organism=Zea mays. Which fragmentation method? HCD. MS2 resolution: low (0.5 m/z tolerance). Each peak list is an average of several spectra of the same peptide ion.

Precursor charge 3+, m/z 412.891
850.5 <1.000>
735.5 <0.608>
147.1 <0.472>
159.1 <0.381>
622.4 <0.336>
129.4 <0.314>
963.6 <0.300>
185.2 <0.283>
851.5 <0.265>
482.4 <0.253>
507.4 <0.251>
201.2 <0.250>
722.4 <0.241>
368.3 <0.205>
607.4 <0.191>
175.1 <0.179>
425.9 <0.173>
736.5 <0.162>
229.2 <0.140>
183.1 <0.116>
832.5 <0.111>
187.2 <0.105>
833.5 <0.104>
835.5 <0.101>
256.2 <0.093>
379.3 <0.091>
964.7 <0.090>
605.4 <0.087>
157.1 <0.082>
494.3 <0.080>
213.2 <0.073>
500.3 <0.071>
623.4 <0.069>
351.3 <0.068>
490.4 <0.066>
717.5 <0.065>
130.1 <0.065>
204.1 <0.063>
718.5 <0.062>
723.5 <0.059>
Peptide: SSVLDLDRFGK
Certainty: almost certain
Modifications: none; Cleavages seen: 8 of 10; Order not fixed by the main ion series: G10-K11
Peak labels: y_2 204.1, y_3 351.3, y_4 507.4, y_5 622.4, y_6 735.5, y_6²⁺ 368.3, y_7 850.5, y_7²⁺ 425.9, y_8 963.6, y_8²⁺ 482.4, b_2 175.1, y_1-NH3 130.1, y_2-NH3 187.2, y_4-NH3 490.4, y_5-NH3 605.4, y_6-H2O 717.5, y_7-H2O 832.5, b_2-H2O 157.1, b_3-H2O 256.2, y_1 or a_2 147.1, y_5 13C 623.4, y_6 13C 736.5, y_7 13C 851.5, y_8 13C 964.7